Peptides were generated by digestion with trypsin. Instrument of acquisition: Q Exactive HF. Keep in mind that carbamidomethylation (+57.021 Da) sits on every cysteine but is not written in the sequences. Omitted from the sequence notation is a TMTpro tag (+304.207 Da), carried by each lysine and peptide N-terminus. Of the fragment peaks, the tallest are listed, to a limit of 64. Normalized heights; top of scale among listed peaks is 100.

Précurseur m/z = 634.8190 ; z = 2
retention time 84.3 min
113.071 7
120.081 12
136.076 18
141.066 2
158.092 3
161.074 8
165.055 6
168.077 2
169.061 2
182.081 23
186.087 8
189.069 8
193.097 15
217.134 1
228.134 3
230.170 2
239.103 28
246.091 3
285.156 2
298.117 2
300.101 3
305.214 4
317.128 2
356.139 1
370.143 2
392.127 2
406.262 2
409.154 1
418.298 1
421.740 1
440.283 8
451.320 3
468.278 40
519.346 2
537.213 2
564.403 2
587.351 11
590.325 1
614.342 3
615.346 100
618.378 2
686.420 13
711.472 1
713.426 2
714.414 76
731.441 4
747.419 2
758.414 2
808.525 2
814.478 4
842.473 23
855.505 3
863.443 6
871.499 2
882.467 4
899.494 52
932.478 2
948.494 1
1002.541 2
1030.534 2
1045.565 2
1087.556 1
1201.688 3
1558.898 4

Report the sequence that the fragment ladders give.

Neutral precursor mass: 1267.623 Da, from m/z 634.8190 at charge 2+.

y series, read from the C-terminus, starting from water plus a proton (19.018):
y1 182.081: +163.063 = Y
y2 239.103: +57.022 = G
y3 370.143: +131.040 = M
The gap from the last y ion to the whole peptide (MH+) is 898.49, which corresponds to unidentified residues

b ladder as read from the N-terminus, with a proton (1.007) as the base:
b1 468.278: +467.271 = Y with the terminal +304.21
b2 615.346: +147.068 = F
b3 714.414: +99.068 = V
b4 842.473: +128.059 = Q
b5 899.494: +57.021 = G
b6 1030.534: +131.040 = M
b7 1087.556: +57.022 = G
Mass difference, last b ion to MH+ minus H2O: 163.06 = Y

Result: YFVQGMGY, 1267.623 Da (calculated).

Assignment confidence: 99%
Fragment matches:
182.081,y(1)
239.103,y(2)
370.143,y(3)
468.278,b(1)
615.346,b(2)
714.414,b(3)
842.473,b(4)
899.494,b(5)
1030.534,b(6)
1087.556,b(7)
409.154,y(4)-H2O
882.467,b(5)-NH3
440.283,a(1)
587.351,a(2)
686.420,a(3)
814.478,a(4)
871.499,a(5)
1002.541,a(6)
158.092,internal QG-CO
161.074,internal GM-CO
186.087,internal QG
189.069,internal GM
228.134,internal VQ
246.091,internal GMG
285.156,internal VQG
317.128,internal QGM
120.081,immonium F
136.076,immonium Y
305.214,whole tag